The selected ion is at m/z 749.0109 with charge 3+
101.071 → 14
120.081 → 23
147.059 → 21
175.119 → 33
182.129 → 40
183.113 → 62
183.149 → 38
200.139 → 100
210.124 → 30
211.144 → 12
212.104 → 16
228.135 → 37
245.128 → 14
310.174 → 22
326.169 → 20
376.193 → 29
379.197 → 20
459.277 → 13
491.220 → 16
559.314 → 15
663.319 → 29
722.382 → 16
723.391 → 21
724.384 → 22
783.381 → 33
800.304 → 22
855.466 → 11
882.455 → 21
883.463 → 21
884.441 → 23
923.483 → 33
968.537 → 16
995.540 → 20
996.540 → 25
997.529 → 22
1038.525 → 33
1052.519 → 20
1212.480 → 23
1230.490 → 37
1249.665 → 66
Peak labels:
175.119 y1
376.193 y3
491.220 y4
1230.490 y10
228.135 b2
1212.480 y10-H2O
210.124 b2-H2O
310.174 b3-NH3
101.071 a1
200.139 a2
120.081 Imm-F
Best candidate: QVVSAATAC(pam)IPFLENDDSNR with an aluminium ion in place of three protons (+23.958 Da); the site is not settled [40%]
Precursor neutral mass: 2244.011 Da

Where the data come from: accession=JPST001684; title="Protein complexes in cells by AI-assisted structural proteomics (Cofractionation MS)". Sample from Bacillus subtilis subsp. subtilis str. 168. The sample: strain: 168. Proteins were proteolysed with trypsin. Spectrometer: Q Exactive.